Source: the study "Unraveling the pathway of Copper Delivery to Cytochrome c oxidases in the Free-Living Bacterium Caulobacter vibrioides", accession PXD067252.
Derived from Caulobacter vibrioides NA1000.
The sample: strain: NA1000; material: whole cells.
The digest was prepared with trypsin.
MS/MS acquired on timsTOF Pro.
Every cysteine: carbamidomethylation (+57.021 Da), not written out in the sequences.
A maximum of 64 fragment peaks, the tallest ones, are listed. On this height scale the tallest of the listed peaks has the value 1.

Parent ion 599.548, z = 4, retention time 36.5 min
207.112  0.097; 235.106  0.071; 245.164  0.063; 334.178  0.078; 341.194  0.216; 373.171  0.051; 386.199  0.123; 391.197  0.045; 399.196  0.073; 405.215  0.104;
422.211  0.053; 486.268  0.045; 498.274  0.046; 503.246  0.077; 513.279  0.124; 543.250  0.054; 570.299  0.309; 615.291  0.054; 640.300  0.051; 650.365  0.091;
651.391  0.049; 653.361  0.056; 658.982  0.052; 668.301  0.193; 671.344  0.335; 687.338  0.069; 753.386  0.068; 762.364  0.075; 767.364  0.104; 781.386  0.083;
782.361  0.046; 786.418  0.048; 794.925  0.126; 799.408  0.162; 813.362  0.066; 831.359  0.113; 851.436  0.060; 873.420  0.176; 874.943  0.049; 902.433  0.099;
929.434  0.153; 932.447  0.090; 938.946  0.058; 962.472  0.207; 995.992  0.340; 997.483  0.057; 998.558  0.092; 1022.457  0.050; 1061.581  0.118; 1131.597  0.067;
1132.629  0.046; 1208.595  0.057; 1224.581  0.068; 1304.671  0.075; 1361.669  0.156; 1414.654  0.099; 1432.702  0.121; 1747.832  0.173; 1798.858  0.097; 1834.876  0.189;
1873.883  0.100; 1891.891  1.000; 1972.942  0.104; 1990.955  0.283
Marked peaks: 207.112 [internal SF-28], 235.106 [internal SF], 334.178 [internal VSF], 341.194 [y3], 391.197 [y8-18^2+], 405.215 [b4], 486.268 [b5-18], 513.279 [y5], 570.299 [y6], 671.344 [y7], 781.386 [y8-18], 799.408 [y8], 962.472 [y9], 995.992 [y19^2+], 1224.581 [y11], 1361.669 [y12], 1432.702 [y13], 1747.832 [y16], 1834.876 [y17], 1873.883 [y18-18], 1891.891 [y18], 1972.942 [y19-18], 1990.955 [y19]
Leading candidate: AVSFVGSSDIAHYVYQTGTAHGK - 99%
PTMs: none | Calculated mass: 2394.1604 Da | Explained intensity: 58% | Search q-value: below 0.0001 | From protein: methylmalonate-semialdehyde dehydrogenase (CoA acylating) (CCNA_02357, A0A0H3CA89) | Protein's organism: Caulobacter vibrioides